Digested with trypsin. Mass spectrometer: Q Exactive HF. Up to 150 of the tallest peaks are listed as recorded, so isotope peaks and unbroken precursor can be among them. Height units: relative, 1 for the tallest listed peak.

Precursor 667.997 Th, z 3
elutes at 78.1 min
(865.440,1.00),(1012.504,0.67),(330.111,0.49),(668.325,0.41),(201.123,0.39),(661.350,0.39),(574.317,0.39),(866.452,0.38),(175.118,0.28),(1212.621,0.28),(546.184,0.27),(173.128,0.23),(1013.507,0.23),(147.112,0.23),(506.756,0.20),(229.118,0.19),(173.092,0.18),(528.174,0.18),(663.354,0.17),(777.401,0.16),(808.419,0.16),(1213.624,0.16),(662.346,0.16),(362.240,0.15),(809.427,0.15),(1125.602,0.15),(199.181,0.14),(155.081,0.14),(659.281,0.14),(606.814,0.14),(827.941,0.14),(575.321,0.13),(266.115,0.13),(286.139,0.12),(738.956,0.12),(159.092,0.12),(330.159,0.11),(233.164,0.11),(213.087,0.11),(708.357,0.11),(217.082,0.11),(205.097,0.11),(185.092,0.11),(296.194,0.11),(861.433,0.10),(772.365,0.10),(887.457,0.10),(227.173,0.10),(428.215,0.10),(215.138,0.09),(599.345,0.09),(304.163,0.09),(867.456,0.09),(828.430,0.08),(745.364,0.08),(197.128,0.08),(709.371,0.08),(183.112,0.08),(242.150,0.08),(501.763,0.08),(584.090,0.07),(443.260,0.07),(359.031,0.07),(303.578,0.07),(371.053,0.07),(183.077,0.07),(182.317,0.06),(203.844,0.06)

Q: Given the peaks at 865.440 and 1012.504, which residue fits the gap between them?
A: Measured gap 147.064 versus residue mass 147.068: a match to phenylalanine (F).

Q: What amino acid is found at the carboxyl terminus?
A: K, lysine.

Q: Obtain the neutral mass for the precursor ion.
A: From (m/z − 1.00728) × 3 we get 2000.969 Da.

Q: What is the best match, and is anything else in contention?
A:
1) EAM(+15.99)TDIISLFGFSPN(+0.98)SKK (almost certain, 98%)

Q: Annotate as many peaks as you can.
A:
147.11: y1 +K
362.24: y3 +SK
574.32: y5 +PN(+0.98)
661.35: y6 +S
808.42: y7 +F
865.44: y8 +G
1012.50: y9 +F
506.76: y9++
1125.60: y10 +L
1212.62: y11 +S
606.81: y11++
663.35: y12++ +I
827.94: y15++ +TDI
183.08: b2-H2O
330.11: b3-H2O
546.18: b5-H2O
173.09: a2
173.13: int. IS-CO
183.11: int. IS-H2O
185.09: int. SP
199.18: int. II-CO
201.12: int. IS
205.10: int. FG
213.09: int. PN(+0.98)
217.08: int. TD
227.17: int. II
229.12: int. DI
428.22: int. PN(+0.98)SK
575.32: y5 iso1
809.43: y7 iso1
1013.51: y9 iso1
1213.62: y11 iso1

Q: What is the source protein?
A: Carnitine O-palmitoyltransferase 1, muscle isoform (CPT1A, A0A3Q1M507), residues 756 to 773.